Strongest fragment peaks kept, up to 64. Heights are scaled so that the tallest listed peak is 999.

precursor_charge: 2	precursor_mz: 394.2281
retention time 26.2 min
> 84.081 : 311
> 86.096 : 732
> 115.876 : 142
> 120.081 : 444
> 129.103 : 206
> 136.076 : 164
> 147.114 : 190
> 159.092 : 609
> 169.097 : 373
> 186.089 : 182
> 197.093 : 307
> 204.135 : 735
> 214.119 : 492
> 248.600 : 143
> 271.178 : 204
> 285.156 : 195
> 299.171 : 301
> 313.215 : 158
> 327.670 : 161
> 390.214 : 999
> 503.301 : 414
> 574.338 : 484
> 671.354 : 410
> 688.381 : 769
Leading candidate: VNALWGK
Assignment confidence: 99%
Alternative assignments: none close
Chemical formula: C37H58N10O9; Precursor error: +3.6 ppm; Measured neutral mass: 786.442 Da; Stretches of unproven order: none
Assignments: {"imm. K-NH3": 84.081, "imm. L/I": 86.096, "y1-H2O": 129.103, "y1": 147.114, "imm. W": 159.092, "NA internal": 186.089, "b2-NH3": 197.093, "y2": 204.135, "b2": 214.119, "b3": 285.156, "NAL internal": 299.171, "y3": 390.214, "y4": 503.301, "y5": 574.338, "y6-NH3": 671.354, "y6": 688.381}

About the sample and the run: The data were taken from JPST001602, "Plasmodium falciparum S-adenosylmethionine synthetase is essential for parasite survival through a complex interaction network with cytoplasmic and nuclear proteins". The sample: organism: Plasmodium falciparum; strain: NF54; extract: streptavidin pull-down of biotinylated proteins; method: nanoLC-MS/MS Orbitrap Exploris 480 DDA positive mode. Digestion of the proteins employed trypsin. MS/MS fragmentation: HCD.